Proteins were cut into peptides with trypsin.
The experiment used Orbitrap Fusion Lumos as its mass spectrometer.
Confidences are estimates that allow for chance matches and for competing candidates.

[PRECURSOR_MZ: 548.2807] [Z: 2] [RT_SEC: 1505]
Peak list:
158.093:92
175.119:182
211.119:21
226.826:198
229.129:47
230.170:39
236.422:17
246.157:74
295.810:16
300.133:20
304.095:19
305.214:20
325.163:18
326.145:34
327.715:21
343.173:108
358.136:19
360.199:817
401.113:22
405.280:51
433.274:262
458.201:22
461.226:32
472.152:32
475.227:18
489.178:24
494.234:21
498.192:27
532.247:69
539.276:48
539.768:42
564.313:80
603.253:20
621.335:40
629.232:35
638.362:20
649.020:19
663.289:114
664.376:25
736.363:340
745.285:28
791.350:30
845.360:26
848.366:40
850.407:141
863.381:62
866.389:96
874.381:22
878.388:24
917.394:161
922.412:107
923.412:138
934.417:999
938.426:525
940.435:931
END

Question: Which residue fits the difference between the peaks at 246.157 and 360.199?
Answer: A gap of 114.042 fits asparagine (N), residue mass 114.043.

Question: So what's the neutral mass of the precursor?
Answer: The value is 1094.547 Da, the product of (m/z − 1.00728) and 2.

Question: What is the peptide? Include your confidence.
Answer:
1. (tmtpro)-QMGDNAR: 99%

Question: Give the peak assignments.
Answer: y1 (175.119), y2 (246.157), y3 (360.199), y4 (475.227), y5 (532.247), y6 (663.289), b1 (433.274), b2 (564.313), b3 (621.335), b4 (736.363), b5 (850.407), y1-NH3 (158.093), y2-NH3 (229.129), y3-NH3 (343.173), y4-NH3 (458.201), a1 (405.280), precursor-H2O(2+) (539.276), precursor-NH3(2+) (539.768), MGD internal (304.095), GDNA internal (358.136), cleaved tag (305.214)

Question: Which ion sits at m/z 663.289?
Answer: What appears at m/z 663.289 is y6, namely the last 6 residues (MGDNAR), charge 1+.

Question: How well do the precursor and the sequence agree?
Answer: theoretical_mz=548.2804; error=+0.5 ppm.

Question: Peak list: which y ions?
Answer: y1, y2, y3, y4, y5 and y6.